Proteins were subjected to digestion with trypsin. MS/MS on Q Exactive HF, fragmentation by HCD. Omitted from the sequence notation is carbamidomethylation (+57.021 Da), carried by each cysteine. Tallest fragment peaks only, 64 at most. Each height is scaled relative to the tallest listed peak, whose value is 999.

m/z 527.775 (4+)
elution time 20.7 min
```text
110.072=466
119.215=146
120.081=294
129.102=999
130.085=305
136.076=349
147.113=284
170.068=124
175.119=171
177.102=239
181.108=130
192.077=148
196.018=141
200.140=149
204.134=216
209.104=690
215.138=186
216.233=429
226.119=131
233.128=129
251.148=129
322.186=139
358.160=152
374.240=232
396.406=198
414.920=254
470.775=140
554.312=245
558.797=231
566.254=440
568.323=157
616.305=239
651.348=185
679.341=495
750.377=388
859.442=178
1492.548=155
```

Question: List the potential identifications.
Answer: AHIEDIVVDKEYQGHGIGK
Confidence: 0.99
Other candidates: -

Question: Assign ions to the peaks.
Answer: Imm-H (110.072), y1-H2O (129.102), y1-NH3 (130.085), Imm-Y (136.076), y1 (147.113), a2 (181.108), y2 (204.134), b2 (209.104), b4^2 (226.119), internal HI (251.148), b3 (322.186), internal IED (358.160), y4 (374.240), y10^2 (558.797), b5 (566.254), y6 (568.323), y11^2 (616.305), a6 (651.348), b6 (679.341), y8 (859.442)